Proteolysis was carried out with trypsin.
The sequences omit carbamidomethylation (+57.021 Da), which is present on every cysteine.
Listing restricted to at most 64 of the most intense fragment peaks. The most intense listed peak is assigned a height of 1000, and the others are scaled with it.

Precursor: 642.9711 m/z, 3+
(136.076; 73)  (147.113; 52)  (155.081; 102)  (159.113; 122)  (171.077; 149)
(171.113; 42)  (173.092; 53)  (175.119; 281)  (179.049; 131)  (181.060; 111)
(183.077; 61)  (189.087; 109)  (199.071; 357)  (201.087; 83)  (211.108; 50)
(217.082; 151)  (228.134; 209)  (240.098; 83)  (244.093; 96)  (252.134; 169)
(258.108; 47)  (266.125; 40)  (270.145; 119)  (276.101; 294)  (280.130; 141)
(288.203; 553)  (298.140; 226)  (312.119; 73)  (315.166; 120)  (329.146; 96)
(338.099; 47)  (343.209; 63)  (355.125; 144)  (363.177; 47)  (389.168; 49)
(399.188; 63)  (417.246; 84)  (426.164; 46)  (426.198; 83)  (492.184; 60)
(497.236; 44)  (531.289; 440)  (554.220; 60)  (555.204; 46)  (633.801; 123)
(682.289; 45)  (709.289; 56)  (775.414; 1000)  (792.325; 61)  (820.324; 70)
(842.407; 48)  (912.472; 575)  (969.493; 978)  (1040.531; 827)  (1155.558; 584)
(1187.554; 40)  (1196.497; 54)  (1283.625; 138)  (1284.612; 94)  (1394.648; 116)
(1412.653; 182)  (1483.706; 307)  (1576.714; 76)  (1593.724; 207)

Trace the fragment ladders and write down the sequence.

Precursor: m/z 642.9711; charge: 3+; neutral mass: 1925.891 Da.

y series (read from the C-terminus; start 19.018, water plus a proton):
y1 175.119: +156.101 = R
y2 288.203: +113.084 = L/I
y3 417.246: +129.043 = E
y4 531.289: +114.043 = N
y6 775.414: +244.125 = perhaps F + P, or L/I + M (order unknown)
y7 912.472: +137.058 = H
y8 969.493: +57.021 = G
y9 1040.531: +71.038 = A
y10 1155.558: +115.027 = D
y11 1283.625: +128.067 = Q
y12 1412.653: +129.028 = E
y13 1483.706: +71.053 = A
Mass difference, last y ion to MH+: 443.19 = unidentified residues

Together the steps give <443.19>AEQDAGH<244.125>NELR, with each open stretch written as its mass. Each L may be isoleucine.

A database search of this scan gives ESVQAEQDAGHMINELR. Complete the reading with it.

443.19 = ESVQ (calculated 443.202)
244.125 = MI (calculated 244.125)
Whole peptide: calculated 1925.890 Da, measured 1925.891.

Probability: 99%
Fragment ions: y1 (175.119), y2 (288.203), y3 (417.246), y4 (531.289), y6 (775.414), y7 (912.472), y8 (969.493), y9 (1040.531), y10 (1155.558), y11 (1283.625), y12 (1412.653), y13 (1483.706), b2 (217.082), y11-NH3++ (633.801), y12-H2O (1394.648), b2-H2O (199.071), b3-H2O (298.140), b4-H2O (426.198), b5-H2O (497.236), a2 (189.087), internal AE-CO (173.092), internal AE-H2O (183.077), internal AE (201.087), internal VQ (228.134), internal EQ-H2O (240.098), internal QD (244.093), internal EQ (258.108), internal AGH (266.125), internal SVQ (315.166), internal QAE (329.146)